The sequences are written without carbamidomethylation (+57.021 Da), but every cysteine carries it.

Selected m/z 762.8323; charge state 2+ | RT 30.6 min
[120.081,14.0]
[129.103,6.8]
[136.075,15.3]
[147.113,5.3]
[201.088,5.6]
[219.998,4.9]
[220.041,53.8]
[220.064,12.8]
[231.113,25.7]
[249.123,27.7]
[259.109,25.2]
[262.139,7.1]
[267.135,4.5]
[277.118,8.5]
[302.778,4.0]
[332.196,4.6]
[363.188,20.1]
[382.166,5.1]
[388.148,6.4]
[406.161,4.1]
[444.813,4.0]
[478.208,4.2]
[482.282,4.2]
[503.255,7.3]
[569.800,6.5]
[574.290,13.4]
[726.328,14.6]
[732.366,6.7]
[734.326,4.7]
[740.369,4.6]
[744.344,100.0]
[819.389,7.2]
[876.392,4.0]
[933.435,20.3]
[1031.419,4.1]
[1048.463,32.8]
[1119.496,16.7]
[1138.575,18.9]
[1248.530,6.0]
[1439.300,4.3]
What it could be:
#1 EFEAN(deam)GGSSAANGGGAK, 99%
Elemental formula: C61H93N19O27 | Monoisotopic mass: 1523.6488 Da | Mass error: +0.8 ppm | Matched intensity: 40% | Bonds covered: 10 of 16 | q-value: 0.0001 | From protein: High mobility group protein D (HmgD, Q05783) | Residues: 69-85 | Neutral mass: 1523.650 Da | Order not fixed by the main ion series: E1-F2, S9-A10, N12-G13, G14-A16
Identified fragments: 1048.463 -> y13 | 249.123 -> a2 | 259.109 -> b2-H2O | 933.435 -> y12 | 1119.496 -> y14 | 120.081 -> imm(F) | 574.290 -> y7 | 277.118 -> b2 | 503.255 -> y6 | 819.389 -> y10 | 129.103 -> y1-H2O | 732.366 -> y9 | 388.148 -> b3-H2O | 1248.530 -> y15 | 147.113 -> y1 | 332.196 -> y4 | 406.161 -> b3 | 1031.419 -> y13-NH3

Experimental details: organism=Drosophila melanogaster. Recorded for this sample: material: flight muscle. Proteins were digested with trypsin. Instrument = Q Exactive HF; fragmentation = HCD.